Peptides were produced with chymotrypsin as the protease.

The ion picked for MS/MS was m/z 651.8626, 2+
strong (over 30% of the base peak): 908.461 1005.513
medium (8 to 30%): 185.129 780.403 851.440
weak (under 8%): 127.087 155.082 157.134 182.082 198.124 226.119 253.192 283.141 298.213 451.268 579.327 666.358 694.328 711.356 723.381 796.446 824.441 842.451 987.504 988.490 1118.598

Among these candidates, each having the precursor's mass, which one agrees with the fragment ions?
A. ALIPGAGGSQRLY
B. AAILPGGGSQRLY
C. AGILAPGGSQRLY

A, that is, ALIPGAGGSQRLY. For the b and y ions, the match counts are 12 for A, 6 for B and 6 for C.

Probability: 99%
Fragment assignments: 127.087 is int PG-CO, 155.082 is int PG, 157.134 is a2, 182.082 is y1, 185.129 is b2, 226.119 is int PGA, 283.141 is int PGAG, 298.213 is b3, 451.268 is y3, 579.327 is y4, 666.358 is y5, 723.381 is y6, 780.403 is y7, 851.440 is y8, 908.461 is y9, 987.504 is y10-H2O, 988.490 is y10-NH3, 1005.513 is y10, 1118.598 is y11